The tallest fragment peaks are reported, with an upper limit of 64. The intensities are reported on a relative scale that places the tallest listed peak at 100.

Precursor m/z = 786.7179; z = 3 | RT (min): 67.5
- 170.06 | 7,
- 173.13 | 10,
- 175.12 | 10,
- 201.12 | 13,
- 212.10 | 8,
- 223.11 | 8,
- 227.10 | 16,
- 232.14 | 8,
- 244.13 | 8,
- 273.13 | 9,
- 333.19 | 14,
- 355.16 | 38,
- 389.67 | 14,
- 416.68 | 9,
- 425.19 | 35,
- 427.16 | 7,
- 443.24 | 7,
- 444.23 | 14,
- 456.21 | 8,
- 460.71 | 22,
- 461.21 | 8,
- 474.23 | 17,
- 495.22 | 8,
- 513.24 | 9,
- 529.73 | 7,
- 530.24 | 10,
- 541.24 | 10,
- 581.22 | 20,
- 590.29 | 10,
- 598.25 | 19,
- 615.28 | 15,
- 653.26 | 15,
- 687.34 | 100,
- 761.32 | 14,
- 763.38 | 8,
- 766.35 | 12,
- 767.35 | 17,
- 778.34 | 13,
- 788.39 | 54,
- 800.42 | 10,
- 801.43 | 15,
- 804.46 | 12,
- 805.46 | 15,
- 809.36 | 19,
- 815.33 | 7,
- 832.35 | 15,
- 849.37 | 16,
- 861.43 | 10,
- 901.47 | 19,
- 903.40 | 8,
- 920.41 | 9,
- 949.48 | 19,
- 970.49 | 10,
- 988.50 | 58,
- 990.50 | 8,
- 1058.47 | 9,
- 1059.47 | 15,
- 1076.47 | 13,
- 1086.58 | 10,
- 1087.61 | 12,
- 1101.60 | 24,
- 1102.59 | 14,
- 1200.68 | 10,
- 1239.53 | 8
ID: QSNNK[Carbamyl]YAASSYLSLTPEQWK 85%
Chemical formula: C104H156N28O35
Mass error: +1.3 ppm
Explained intensity: 64%
Bond coverage: 11 of 19
Neutral mass: 2357.132 Da
Fragment assignments:
mz,ion
687.34,y5
988.50,y8
788.39,y6
355.16,int(PEQ)
425.19,b7^2
1101.60,y9
460.71,b8^2
949.48,y16-NH3^2
901.47,y7
598.25,b5-NH3
849.37,b7
227.10,int(PE)
615.28,b5
832.35,b7-NH3
389.67,b6^2
333.19,y2
761.32,b6-NH3
1076.47,b10-H2O
778.34,b6
201.12,int(LS)
173.13,int(LS-CO)
970.49,y8-H2O
590.29,y4
541.24,int(PEQW)
920.41,b8
416.68,b7-NH3^2
495.22,b9-H2O^2
903.40,b8-NH3
1239.53,b11-H2O
456.21,int(TPEQ)
427.16,b4-NH3
443.24,y3-H2O

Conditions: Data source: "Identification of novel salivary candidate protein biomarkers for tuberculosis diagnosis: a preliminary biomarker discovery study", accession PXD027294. The sample analysed here came from Homo sapiens. The digesting enzyme was trypsin. Acquisition: HCD on Q Exactive.